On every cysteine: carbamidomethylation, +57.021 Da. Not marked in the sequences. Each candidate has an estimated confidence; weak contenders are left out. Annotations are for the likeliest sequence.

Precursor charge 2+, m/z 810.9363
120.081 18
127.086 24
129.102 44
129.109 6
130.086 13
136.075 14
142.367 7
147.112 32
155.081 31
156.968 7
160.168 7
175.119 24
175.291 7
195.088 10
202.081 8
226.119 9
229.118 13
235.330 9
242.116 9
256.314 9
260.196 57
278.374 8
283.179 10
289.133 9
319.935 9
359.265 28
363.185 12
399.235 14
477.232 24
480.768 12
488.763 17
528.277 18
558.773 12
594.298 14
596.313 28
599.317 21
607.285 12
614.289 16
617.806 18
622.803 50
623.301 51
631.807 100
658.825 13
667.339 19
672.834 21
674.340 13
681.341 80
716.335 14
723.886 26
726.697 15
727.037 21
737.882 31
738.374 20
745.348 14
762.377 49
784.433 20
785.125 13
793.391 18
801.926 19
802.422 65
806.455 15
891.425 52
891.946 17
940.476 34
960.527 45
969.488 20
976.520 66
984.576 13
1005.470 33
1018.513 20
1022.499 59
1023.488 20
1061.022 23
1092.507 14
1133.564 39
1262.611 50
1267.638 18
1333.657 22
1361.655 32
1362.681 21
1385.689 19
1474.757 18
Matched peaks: y1-H2O = 129.102, y1-NH3 = 130.086, immonium Y = 136.075, y1 = 147.112, int EV = 229.118, y2 = 260.196, y3 = 359.265, b3 = 399.235, b4 = 528.277, b9-NH3^2 = 558.773, b5 = 599.317, b10-H2O^2 = 622.803, b10-NH3^2 = 623.301, b10^2 = 631.807, y11-H2O^2 = 667.339, b11-NH3^2 = 672.834, b11^2 = 681.341, y12-H2O^2 = 723.886, b12^2 = 737.882, b6-NH3 = 745.348, b6 = 762.377, p-H2O^2 = 801.926, p-NH3^2 = 802.422, b7 = 891.425, b8 = 1005.470, b9 = 1133.564, b10 = 1262.611, y11-H2O = 1333.657, b11 = 1361.655, b12 = 1474.757
Putative peptide: RLEEAYENKEVLK, probability 99%
PTMs: none
Theoretical neutral mass: 1619.8519 Da
Mass error: +3.8 ppm
Bond coverage: 10 of 12
Source protein: 4-hydroxy-3-methylbut-2-enyl diphosphate reductase (ispH, B0MJ43)
Residues: 375-387
Organism: Anaerostipes caccae
Neutral mass: 1619.858 Da

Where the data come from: Species listed for the study: Anaerostipes caccae and Pseudoramibacter alactolyticus. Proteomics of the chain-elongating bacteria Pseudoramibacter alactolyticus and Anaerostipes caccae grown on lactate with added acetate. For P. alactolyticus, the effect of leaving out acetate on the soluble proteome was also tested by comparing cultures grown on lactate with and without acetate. Sample details: material: cells; time: mid-exponential phase. Peptides were generated by digestion with trypsin. MS instrument: Q Exactive | fragmentation: HCD.